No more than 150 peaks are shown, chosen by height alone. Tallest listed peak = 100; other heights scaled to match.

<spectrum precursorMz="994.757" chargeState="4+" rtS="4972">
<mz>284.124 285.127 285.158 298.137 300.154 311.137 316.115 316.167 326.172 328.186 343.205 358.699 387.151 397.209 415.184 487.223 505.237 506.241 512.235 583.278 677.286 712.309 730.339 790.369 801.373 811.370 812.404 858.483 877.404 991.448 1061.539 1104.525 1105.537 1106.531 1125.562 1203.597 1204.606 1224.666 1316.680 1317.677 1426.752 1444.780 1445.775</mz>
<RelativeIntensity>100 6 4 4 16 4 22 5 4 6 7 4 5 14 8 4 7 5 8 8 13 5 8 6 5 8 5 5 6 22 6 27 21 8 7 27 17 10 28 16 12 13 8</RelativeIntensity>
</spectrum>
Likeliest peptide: DPAIDAEVMALAMSIYEKAGLENVKLVINSLGDQDSR (highly likely)
PTMs: none
Calculated mass: 3974.9969 Da
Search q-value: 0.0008
Source protein: Histidine--tRNA ligase (hisS, O32039)
Protein positions: 137-173
Organism: Bacillus subtilis
Measured neutral mass: 3974.999 Da
Order taken from the database: D1-A3, V8-V24, G32-D33, Q34-R37
Peak labels:
y4	505.237
y6	677.286
y7	790.369
y8	877.404
y9	991.448
y10	1104.525
y11	1203.597
y12	1316.680
y13	1444.780
b3	284.124
b4	397.209
b5	512.235
b6	583.278
b7	712.309
y4-H2O	487.223
y13-H2O	1426.752
internal AID	300.154
internal DAE	316.115
internal MAL	316.167
internal DAEV	415.184
b3 13C	285.127
y4 13C	506.241
y10 13C	1105.537
y10 13C2	1106.531
y11 13C	1204.606
y12 13C	1317.677
y13 13C	1445.775

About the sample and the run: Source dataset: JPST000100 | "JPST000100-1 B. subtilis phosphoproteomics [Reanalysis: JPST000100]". Source organism: Bacillus subtilis. Conditions of this sample: extract: phosphopeptide enrichment. Protein digestion was performed with trypsin. Data acquired on TripleTOF 5600.